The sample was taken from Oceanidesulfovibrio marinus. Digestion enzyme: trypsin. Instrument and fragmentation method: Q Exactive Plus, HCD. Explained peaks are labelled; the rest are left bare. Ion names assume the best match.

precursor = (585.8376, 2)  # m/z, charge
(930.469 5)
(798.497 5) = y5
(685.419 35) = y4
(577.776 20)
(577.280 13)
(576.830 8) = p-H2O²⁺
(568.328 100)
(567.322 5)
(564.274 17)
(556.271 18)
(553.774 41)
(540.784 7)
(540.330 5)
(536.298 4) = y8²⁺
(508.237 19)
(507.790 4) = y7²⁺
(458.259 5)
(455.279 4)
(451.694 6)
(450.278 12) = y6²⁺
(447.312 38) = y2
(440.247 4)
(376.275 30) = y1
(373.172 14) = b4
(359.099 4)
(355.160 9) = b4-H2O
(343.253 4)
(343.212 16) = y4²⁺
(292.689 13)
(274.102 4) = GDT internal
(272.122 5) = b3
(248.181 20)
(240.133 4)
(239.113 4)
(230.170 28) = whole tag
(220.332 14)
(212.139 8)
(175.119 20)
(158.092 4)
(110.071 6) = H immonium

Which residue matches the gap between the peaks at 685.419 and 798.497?
Measured gap 113.078 versus residue mass 113.084: a match to leucine or isoleucine (L/I).

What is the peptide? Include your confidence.
VGDTITHAK(tmt) (near certain, 99%)

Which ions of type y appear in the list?
y1, y2, y4, y5, y6, y7 and y8.

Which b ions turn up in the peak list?
b3 and b4.